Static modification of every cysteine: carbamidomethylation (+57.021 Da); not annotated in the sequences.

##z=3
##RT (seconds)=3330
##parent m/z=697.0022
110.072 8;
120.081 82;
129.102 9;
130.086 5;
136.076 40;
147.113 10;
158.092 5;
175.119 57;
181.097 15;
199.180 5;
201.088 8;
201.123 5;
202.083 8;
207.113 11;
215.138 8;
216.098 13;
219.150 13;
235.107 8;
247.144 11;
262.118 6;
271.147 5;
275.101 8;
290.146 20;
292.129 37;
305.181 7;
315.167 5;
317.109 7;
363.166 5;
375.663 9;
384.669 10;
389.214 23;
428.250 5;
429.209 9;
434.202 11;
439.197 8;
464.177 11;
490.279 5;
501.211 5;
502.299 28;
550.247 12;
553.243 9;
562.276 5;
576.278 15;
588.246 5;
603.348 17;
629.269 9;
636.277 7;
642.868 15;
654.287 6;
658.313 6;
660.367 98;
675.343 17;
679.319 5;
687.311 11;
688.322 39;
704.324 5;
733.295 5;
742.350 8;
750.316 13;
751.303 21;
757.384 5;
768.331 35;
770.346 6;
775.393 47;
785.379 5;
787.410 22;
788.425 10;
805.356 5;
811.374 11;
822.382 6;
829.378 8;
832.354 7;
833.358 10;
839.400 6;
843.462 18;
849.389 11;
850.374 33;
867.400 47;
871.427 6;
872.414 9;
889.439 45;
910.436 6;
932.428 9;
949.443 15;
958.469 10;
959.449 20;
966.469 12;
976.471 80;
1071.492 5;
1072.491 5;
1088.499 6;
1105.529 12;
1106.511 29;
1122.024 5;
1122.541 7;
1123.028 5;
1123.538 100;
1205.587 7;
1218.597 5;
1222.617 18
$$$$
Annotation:
| m/z | ion |
|---|---|
| 120.081 | imm. F |
| 136.076 | imm. Y |
| 158.092 | y1-NH3 |
| 175.119 | y1 |
| 202.083 | internal SN |
| 207.113 | internal FS-CO |
| 215.138 | internal TL |
| 216.098 | internal NT |
| 219.150 | internal VF-CO |
| 235.107 | internal FS |
| 247.144 | internal VF |
| 262.118 | internal FN |
| 275.101 | b2-NH3 |
| 290.146 | y2 |
| 292.129 | b2 |
| 315.167 | internal TNV |
| 317.109 | internal SNN[Deamidated] |
| 363.166 | internal FNT |
| 389.214 | y3 |
| 429.209 | internal NTNV |
| 439.197 | b3 |
| 464.177 | internal FSNN[Deamidated] |
| 502.299 | y4 |
| 553.243 | b4 |
| 562.276 | y10^2 |
| 603.348 | y5 |
| 636.277 | b5-H2O |
| 654.287 | b5 |
| 660.367 | y6 |
| 750.316 | b6-H2O |
| 751.303 | b6-NH3 |
| 757.384 | y7-H2O |
| 768.331 | b6 |
| 775.393 | y7 |
| 839.400 | a7 |
| 849.389 | b7-H2O |
| 850.374 | b7-NH3 |
| 867.400 | b7 |
| 871.427 | y8-H2O |
| 872.414 | y8-NH3 |
| 889.439 | y8 |
| 949.443 | b8-NH3 |
| 959.449 | y9-NH3 |
| 966.469 | b8 |
| 976.471 | y9 |
| 1105.529 | y10-H2O |
| 1106.511 | y10-NH3 |
| 1123.538 | y10 |
| 1205.587 | y11-NH3 |
| 1222.617 | y11 |
Proposed peptide: YQFNTNVVFSNN[Deamidated]GTLVDR
Probability correct: 0.99
Theoretical neutral mass: 2087.9912 Da
Mass error: -3.1 ppm
Matched intensity: 72%
Backbone bonds with an ion: 16 of 17
Measured neutral mass: 2087.985 Da

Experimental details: Species: Homo sapiens. Proteolysis was carried out with trypsin. Fragmentation | HCD.